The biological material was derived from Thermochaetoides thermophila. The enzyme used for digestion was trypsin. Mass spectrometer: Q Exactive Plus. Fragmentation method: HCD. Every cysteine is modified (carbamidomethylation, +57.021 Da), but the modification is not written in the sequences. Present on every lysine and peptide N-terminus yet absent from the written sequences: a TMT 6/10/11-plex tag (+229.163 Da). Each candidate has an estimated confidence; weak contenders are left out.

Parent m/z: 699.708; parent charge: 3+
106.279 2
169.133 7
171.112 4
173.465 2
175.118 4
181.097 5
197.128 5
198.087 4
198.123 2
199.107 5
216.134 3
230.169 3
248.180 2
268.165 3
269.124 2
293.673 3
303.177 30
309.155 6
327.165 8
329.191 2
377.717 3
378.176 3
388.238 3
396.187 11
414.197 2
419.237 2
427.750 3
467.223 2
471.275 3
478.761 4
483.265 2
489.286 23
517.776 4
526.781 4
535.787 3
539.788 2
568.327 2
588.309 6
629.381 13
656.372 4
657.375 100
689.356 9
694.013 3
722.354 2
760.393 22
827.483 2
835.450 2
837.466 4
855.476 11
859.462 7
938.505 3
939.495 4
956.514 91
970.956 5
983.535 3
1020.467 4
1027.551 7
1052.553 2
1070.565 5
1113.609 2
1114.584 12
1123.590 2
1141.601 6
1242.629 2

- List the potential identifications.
  SATPAPTQSAPVATGIDQR, almost certain, 99%

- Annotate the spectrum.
  169.133 = PV-CO internal | 171.112 = VA internal | 175.118 = y1 | 181.097 = TP-H2O internal | 197.128 = PV internal | 199.107 = TP internal | 230.169 = cleaved tag | 268.165 = APV internal | 303.177 = y2 | 309.155 = PTQ-H2O internal | 327.165 = PTQ internal | 388.238 = b2 | 414.197 = PTQS internal | 471.275 = b3-H2O | 478.761 = y9++ | 489.286 = b3 | 568.327 = b4-H2O | 588.309 = y5 | 629.381 = a5 | 657.375 = b5 | 689.356 = y6 | 760.393 = y7 | 827.483 = a7 | 837.466 = b7-H2O | 855.476 = b7 | 859.462 = y8 | 938.505 = y9-H2O | 939.495 = y9-NH3 | 956.514 = y9 | 983.535 = b8 | 1027.551 = y10 | 1052.553 = b9-H2O | 1070.565 = b9 | 1113.609 = a10 | 1114.584 = y11 | 1123.590 = b10-H2O | 1141.601 = b10

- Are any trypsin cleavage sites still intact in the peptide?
  No.